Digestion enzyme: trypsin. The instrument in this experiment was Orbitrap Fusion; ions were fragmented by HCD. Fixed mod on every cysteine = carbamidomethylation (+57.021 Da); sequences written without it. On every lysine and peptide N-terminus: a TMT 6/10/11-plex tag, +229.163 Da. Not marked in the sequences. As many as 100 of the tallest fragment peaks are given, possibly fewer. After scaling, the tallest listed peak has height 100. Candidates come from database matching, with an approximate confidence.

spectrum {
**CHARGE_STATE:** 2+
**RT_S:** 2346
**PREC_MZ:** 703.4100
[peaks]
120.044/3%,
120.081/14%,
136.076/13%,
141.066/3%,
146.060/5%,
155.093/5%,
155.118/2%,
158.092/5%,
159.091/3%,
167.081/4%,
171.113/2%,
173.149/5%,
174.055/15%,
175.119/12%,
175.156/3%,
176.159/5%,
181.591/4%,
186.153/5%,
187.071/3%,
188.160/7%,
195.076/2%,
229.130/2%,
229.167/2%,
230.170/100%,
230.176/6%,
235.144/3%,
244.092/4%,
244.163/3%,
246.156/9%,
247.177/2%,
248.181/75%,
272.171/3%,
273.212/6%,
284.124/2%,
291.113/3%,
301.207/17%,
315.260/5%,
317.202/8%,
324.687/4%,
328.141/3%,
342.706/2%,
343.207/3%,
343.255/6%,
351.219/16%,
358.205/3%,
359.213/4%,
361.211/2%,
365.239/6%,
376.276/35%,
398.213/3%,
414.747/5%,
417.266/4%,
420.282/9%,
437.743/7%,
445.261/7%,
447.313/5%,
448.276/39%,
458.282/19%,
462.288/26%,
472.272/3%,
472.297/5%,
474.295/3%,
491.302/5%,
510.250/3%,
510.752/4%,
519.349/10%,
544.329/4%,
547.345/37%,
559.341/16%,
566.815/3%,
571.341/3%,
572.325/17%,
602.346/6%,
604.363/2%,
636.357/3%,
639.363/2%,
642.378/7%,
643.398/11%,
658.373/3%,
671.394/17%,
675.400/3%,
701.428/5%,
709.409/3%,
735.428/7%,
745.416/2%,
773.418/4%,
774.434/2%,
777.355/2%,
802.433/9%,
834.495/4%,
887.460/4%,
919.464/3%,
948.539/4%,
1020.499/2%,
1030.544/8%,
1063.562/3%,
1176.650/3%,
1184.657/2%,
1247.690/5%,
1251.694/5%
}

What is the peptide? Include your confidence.
LDNVMLDK - 99%

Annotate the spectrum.
376.276: y1, 491.302: y2, 735.428: y4, 834.495: y5, 948.539: y6, 1063.562: y7, 343.255: b1, 458.282: b2, 572.325: b3, 671.394: b4, 802.433: b5, 1030.544: b7, 359.213: y4-H2O 2+, 315.260: a1, 544.329: a3, 643.398: a4, 774.434: a5, 230.170: tag ion

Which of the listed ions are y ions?
y1, y2, y4, y5, y6 and y7.

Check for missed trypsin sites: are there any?
None were missed.

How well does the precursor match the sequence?
Since the calculated m/z is 703.4099, the error works out to +0.2 ppm.